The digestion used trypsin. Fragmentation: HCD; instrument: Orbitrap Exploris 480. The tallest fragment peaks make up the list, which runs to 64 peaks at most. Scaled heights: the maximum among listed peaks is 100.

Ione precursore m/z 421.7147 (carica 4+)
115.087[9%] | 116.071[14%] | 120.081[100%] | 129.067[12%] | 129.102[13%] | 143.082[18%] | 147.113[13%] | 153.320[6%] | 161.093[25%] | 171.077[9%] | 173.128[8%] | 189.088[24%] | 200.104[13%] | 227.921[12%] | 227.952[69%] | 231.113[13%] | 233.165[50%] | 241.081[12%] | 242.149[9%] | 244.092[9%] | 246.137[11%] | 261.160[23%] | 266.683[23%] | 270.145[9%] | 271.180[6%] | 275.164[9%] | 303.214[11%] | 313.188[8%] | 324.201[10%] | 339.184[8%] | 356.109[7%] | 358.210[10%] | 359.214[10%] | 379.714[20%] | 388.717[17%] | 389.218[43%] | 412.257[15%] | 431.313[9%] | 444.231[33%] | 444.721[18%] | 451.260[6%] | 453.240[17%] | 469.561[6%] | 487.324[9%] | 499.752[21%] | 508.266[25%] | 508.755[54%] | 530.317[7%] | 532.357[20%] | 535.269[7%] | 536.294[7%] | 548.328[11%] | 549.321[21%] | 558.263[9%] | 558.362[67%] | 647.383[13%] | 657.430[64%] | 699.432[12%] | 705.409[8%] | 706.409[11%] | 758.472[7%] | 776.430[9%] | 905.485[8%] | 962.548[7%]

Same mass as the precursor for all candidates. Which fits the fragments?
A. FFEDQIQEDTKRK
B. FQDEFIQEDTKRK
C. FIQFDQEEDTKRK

Candidate C. Looking at matched b and y ions, we get 9 for A, 9 for B and 14 for C.

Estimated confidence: near certain
Identified fragments: y1 = 147.113 | y2 = 303.214 | y3 = 431.313 | y4 = 532.357 | y4^2+ = 266.683 | y5 = 647.383 | y5^2+ = 324.201 | y6 = 776.430 | y6^2+ = 388.717 | y7 = 905.485 | y7^2+ = 453.240 | b2 = 261.160 | b3 = 389.218 | b4 = 536.294 | y1-18 = 129.102 | y6-18^2+ = 379.714 | y7-18^2+ = 444.231 | y7-17^2+ = 444.721 | y8-18^2+ = 508.266 | y8-17^2+ = 508.755 | a2 = 233.165 | internal-IQ = 242.149 | internal-DQ = 244.092 | immonium F = 120.081